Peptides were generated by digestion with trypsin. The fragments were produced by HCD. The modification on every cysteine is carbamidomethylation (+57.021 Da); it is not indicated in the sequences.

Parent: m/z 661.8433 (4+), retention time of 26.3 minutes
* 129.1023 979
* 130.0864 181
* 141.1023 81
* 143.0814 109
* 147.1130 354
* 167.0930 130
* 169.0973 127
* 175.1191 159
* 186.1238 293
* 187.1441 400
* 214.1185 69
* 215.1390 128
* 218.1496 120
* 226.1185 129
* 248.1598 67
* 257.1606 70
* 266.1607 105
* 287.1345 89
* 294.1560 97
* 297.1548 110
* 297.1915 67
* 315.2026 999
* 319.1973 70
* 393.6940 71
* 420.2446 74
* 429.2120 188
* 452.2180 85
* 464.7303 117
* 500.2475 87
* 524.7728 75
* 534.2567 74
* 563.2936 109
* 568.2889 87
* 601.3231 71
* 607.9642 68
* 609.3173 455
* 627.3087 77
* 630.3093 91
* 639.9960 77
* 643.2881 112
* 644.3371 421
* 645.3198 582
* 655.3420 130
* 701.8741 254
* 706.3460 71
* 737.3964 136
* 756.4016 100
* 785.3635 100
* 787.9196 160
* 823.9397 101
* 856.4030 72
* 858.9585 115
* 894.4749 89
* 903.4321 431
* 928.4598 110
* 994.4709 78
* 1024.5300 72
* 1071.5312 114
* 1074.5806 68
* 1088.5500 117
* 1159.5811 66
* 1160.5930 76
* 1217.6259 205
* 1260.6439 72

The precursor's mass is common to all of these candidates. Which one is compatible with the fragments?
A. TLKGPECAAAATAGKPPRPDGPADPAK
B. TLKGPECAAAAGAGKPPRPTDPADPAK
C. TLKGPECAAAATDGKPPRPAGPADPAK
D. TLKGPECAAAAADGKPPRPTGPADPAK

TLKGPECAAAATAGKPPRPDGPADPAK, labeled A.

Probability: 0.99
Peaks accounted for: y1-H2O+ = 129.1023 | y1-NH3+ = 130.0864 | internal PA-CO = 141.1023 | internal AA = 143.0814 | y1+ = 147.1130 | internal PA = 169.0973 | internal KG = 186.1238 | a2+ = 187.1441 | internal AAA = 214.1185 | b2+ = 215.1390 | y2+ = 218.1496 | internal GPA = 226.1185 | internal AGK = 257.1606 | y3-H2O+ = 297.1915 | y3+ = 315.2026 | b7++ = 393.6940 | b8++ = 429.2120 | b9++ = 464.7303 | b10++ = 500.2475 | internal PPRPD = 563.2936 | y12++ = 609.3173 | y7+ = 655.3420 | y14++ = 701.8741 | y15++ = 737.3964 | y16++ = 787.9196 | y18++ = 858.9585 | y19++ = 894.4749 | b9+ = 928.4598 | y12+ = 1217.6259